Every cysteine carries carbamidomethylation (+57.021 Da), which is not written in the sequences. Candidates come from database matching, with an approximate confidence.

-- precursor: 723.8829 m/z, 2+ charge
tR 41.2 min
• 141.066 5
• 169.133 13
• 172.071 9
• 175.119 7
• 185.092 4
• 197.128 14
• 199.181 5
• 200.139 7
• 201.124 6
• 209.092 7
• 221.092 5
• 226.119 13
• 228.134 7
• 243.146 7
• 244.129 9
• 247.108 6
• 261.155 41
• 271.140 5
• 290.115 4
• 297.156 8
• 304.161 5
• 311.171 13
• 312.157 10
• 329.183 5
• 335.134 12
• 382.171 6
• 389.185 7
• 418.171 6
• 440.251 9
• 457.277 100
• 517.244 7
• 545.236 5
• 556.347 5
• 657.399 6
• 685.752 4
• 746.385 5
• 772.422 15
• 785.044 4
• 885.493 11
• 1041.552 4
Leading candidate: AGVNGYLDTVPVNK
Estimated probability: 0.99
Calculated monoisotopic mass: 1445.7514 Da | Precursor mass error: -0.1 ppm | Intensity explained: 72% | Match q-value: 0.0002 | Species: Madurella mycetomatis | Termini: one end was not made by the enzyme | Order not fixed by the main ion series: A1-V3, N4-Y6, P11-V12, N13-K14
Explained peaks: internal-VP-CO = 169.13 | internal-NG = 172.07 | internal-VP = 197.13 | a3 = 200.14 | internal-TV = 201.12 | internal-GY = 221.09 | b3 = 228.13 | y2-H2O = 243.15 | y2-NH3 = 244.13 | y2 = 261.16 | internal-GVN = 271.14 | internal-PVN = 311.17 | internal-NGY = 335.13 | b5-NH3 = 382.17 | y4-NH3 = 440.25 | y4 = 457.28 | b6-NH3 = 545.24 | y5 = 556.35 | y6 = 657.40 | y7 = 772.42 | y8 = 885.49

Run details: Species of origin: Madurella mycetomatis. Sample conditions: strain: MM55; material: mycelia; treatment: iron limitation; time: 7 days; medium: iron-deplete yeast nitrogen base with glucose and glutamine, pH 6.5; extract: SDS lysate, FASP tryptic digest. Enzymatic digestion was performed using trypsin. Instrument: Q Exactive; fragmentation: HCD.